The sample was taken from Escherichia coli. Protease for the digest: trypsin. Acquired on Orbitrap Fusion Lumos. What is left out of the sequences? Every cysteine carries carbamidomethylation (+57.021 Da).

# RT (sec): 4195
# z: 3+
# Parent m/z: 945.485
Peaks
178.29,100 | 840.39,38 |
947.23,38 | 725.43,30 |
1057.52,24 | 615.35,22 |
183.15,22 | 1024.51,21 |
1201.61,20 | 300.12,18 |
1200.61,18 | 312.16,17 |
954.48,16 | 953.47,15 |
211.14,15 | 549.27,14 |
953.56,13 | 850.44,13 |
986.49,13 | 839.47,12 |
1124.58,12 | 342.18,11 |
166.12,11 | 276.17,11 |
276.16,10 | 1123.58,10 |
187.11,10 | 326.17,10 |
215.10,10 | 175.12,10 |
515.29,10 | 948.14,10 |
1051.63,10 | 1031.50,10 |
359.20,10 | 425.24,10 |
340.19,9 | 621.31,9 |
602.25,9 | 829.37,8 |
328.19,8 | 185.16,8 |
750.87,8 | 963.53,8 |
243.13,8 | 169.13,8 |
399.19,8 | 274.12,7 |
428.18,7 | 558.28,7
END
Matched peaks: 840.39 [y7]; 1024.51 [y9]; 1201.61 [b11 M+1]; 300.12 [int(PSD)]; 1200.61 [b11]; 954.48 [y8 M+1]; 953.47 [y8]; 549.27 [y4]; 1124.58 [y10 M+1]; 276.16 [y2]; 1123.58 [y10]; 187.11 [a2]; 215.10 [b2]; 328.19 [b3]; 399.19 [int(PSDV)]; 428.18 [int(QPSD)]; 558.28 [b5]
Peptide call: DVLETLGTDKQPSDVLVALGYASWEK
Posterior probability: 0.90
Other possibilities: none found
Chemical formula: C127H200N30O43
Calculated monoisotopic mass: 2833.4386 Da
Share of listed intensity explained: 32%
Cleavages seen: 10 of 25
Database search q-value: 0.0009
Protein's organism: Escherichia coli
Observed mass: 2833.433 Da
Order taken from the database: D1-V2, E4-T5, L6-Q11, P12-L16, G20-A22, S23-W24, E25-K26